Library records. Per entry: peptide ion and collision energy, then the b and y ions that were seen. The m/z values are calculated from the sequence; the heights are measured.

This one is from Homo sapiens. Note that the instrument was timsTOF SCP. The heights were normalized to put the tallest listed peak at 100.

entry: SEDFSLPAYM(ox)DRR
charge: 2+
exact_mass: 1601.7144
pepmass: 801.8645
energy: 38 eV
|Product m/z|abundance|Annotation|
|-----|-----|-----|
|331.220|96|y2|
|332.109|78|b3|
|479.177|68|b4|
|566.209|87|b5|
|593.282|100|y4|
|679.293|96|b6|
|827.383|68|y6|
|847.383|93|b8|
|924.436|23|y7|
|1037.520|64|y8|
|1124.552|44|y9|
|1272.509|32|b11|
//

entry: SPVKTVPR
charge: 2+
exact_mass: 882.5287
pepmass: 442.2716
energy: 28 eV
|Product m/z|abundance|Annotation|
|-----|-----|-----|
|284.160|39|b3|
|371.240|40|y3|
|472.288|40|y4|
|600.383|36|y5|
|699.451|100|y6|
|709.424|18|b7|
|796.504|23|y7|
//

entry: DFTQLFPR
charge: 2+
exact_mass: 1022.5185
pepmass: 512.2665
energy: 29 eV
|Product m/z|abundance|Annotation|
|-----|-----|-----|
|364.150|100|b3|
|532.324|40|y4|
|605.293|37|b5|
|660.383|54|y5|
|761.430|46|y6|
//

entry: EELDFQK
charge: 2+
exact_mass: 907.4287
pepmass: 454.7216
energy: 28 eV
|Product m/z|abundance|Annotation|
|-----|-----|-----|
|259.092|45|b2|
|275.171|23|y2|
|372.177|36|b3|
|422.240|94|y3|
|487.203|43|b4|
|537.267|98|y4|
|634.272|33|b5|
|650.351|100|y5|
|779.393|20|y6|
//

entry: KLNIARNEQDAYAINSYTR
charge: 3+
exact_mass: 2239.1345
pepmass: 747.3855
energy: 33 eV
|Product m/z|abundance|Annotation|
|-----|-----|-----|
|348.729|20|b6²⁺|
|356.229|66|b3|
|439.230|86|y3|
|469.313|38|b4|
|470.272|64|b8²⁺|
|494.248|59|y8²⁺|
|526.262|38|y4|
|534.301|83|b9²⁺|
|591.815|69|b10²⁺|
|627.333|89|b11²⁺|
|640.305|73|y5|
|651.310|70|y11²⁺|
|708.865|82|b12²⁺|
|744.384|65|b13²⁺|
|753.389|43|y6|
|800.926|47|b14²⁺|
|810.494|23|b7|
|824.426|75|y7|
|857.947|72|b15²⁺|
|886.422|100|y15²⁺|
|939.537|21|b8|
|942.964|53|y16²⁺|
|982.995|50|b17²⁺|
|987.489|42|y8|
|999.985|49|y17²⁺|
|1056.527|55|y18²⁺|
|1058.526|49|y9|
|1173.553|51|y10|
|1182.623|39|b10|
//

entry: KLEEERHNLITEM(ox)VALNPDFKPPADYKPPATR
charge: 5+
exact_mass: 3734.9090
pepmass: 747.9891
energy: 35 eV
|Product m/z|abundance|Annotation|
|-----|-----|-----|
|416.737|51|y7²⁺|
|444.257|41|y4|
|509.769|74|y9²⁺|
|541.309|42|y5|
|575.304|100|b9²⁺|
|606.822|53|y11²⁺|
|629.314|28|b5|
|631.846|18|b10²⁺|
|670.870|58|y12²⁺|
|682.370|57|b11²⁺|
|746.891|40|b12²⁺|
|785.415|39|b6|
|820.409|59|b13²⁺|
|850.444|49|y15²⁺|
|869.943|60|b14²⁺|
|905.462|75|b15²⁺|
|962.004|47|b16²⁺|
|964.007|58|y17²⁺|
|1019.025|7|b17²⁺|
|1036.517|32|b8|
|1198.599|22|b20²⁺|
//